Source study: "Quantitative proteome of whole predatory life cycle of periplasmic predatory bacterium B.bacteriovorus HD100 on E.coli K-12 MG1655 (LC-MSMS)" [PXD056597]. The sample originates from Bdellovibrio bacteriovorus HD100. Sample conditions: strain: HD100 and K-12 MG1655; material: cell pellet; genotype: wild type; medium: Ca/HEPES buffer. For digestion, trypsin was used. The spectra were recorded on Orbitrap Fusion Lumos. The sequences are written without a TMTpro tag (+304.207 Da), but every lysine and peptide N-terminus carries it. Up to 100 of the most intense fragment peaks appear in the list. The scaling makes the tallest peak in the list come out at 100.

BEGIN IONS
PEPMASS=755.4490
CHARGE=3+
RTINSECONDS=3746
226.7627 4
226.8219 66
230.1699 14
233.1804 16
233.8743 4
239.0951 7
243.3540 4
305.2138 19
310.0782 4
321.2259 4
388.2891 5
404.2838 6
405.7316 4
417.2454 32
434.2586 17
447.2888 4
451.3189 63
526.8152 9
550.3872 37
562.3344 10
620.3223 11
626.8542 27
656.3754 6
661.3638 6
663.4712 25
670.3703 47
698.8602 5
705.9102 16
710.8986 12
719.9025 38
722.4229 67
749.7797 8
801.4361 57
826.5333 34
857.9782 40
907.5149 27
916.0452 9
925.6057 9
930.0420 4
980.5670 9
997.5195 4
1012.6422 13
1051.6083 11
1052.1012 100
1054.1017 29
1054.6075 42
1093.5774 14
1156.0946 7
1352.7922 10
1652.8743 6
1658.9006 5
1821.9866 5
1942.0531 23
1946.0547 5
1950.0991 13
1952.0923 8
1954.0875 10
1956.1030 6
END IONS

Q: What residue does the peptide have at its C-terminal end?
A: Residue: lysine (K).

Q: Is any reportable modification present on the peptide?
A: None to report.

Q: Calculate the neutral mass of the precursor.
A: M = (m/z − 1.00728) × 3 = 2263.325 Da.

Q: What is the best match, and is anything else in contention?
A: EGEKAESVYLVK (prob. 0.99)

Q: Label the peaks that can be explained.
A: 305.2138 -> tag ion, 434.2586 -> b_1, 451.3189 -> y_1, 526.8152 -> b_4(2+), 550.3872 -> y_2, 562.3344 -> b_5(2+), 620.3223 -> b_3, 626.8542 -> b_6(2+), 661.3638 -> b_7-H2O(2+), 663.4712 -> y_3, 670.3703 -> b_7(2+), 710.8986 -> b_8-H2O(2+), 719.9025 -> b_8(2+), 749.7797 -> prec-NH3(3+), 801.4361 -> b_9(2+), 826.5333 -> y_4, 857.9782 -> b_10(2+), 907.5149 -> b_11(2+), 916.0452 -> y_11(2+), 925.6057 -> y_5, 1012.6422 -> y_6

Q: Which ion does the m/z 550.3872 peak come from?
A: m/z: 550.3872 | Ion: y_2 | Description: the last 2 residues (VK), charge 1+